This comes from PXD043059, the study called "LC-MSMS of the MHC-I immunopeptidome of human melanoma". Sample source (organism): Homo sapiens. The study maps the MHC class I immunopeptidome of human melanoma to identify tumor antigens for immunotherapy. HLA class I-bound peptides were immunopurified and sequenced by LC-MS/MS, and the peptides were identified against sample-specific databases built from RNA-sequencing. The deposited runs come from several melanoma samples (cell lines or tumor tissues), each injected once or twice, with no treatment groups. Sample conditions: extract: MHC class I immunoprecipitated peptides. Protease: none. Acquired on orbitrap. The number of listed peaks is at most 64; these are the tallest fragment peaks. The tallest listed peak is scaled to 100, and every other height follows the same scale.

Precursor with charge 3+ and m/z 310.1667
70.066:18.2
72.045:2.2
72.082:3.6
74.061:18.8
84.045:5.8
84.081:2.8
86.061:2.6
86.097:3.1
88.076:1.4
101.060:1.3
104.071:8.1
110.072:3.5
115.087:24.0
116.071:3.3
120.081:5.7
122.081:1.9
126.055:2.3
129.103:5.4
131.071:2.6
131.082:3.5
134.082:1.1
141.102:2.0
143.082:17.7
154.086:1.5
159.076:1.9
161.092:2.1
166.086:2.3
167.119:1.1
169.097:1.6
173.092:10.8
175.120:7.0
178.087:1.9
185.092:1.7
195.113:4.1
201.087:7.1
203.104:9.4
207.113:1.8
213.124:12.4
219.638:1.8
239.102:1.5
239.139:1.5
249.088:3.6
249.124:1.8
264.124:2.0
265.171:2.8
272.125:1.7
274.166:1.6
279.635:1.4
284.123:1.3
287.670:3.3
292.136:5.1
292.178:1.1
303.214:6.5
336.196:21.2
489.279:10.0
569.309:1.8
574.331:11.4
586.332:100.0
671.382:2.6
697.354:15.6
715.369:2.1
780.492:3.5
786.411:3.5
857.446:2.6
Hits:
* AAAEPGEKR | 0.99
PTMs: none
Formula: C38H65N13O14
Error: +0.9 ppm
Intensity explained: 53%
Bond coverage: 7 of 8
Measured neutral mass: 927.478 Da
Order not fixed by the main ion series: G6-E7
Interpreted peaks: {"P immonium": 70.066, "E-H2O immonium": 84.045, "K-NH3 immonium": 84.081, "a2": 115.087, "b2": 143.082, "internal AE-CO": 173.092, "y1": 175.120, "internal AE": 201.087, "internal AAE": 272.125, "internal EPG": 284.123, "y2": 303.214, "y4": 489.279, "y5-NH3": 569.309, "y5": 586.332, "y6": 715.369, "y7": 786.411, "y8": 857.446}